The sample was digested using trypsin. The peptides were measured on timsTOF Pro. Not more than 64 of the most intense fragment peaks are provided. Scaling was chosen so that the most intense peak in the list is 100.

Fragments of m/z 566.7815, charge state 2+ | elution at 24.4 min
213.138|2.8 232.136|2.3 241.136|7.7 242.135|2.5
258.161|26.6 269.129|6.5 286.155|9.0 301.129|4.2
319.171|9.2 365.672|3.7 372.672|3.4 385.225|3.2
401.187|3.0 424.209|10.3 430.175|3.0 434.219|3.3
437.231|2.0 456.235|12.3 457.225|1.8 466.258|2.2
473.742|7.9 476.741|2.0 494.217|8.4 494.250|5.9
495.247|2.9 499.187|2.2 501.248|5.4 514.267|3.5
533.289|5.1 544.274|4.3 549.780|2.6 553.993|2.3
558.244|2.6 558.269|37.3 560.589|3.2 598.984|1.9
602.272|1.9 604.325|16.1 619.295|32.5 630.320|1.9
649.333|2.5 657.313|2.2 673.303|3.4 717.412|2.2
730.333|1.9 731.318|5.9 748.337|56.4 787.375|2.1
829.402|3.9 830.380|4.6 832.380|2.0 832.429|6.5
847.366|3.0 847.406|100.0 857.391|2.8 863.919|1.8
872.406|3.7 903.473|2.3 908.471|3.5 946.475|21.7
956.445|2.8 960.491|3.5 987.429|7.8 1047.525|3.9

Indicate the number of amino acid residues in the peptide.
The peptide is 9 residues long.

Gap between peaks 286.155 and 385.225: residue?
The spacing comes out at 99.070. That corresponds to valine (V), residue mass 99.068.

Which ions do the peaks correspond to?
319.171 y3 +SGR; 456.235 y4 +H; 619.295 y5 +Y; 748.337 y6 +E; 847.406 y7 +V; 424.209 y7²⁺; 946.475 y8 +V; 473.742 y8²⁺; 286.155 b2 +WV; 385.225 b3 +V; 514.267 b4 +E; 602.272 y5-NH3; 730.333 y6-H2O; 731.318 y6-NH3; 365.672 y6-H2O²⁺; 829.402 y7-H2O; 830.380 y7-NH3; 258.161 a2; 558.269 p-NH3²⁺; 301.129 int. YH; 430.175 int. EYH

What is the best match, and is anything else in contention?
WVVEYHSGR
Probability: 99%
Competing matches: none found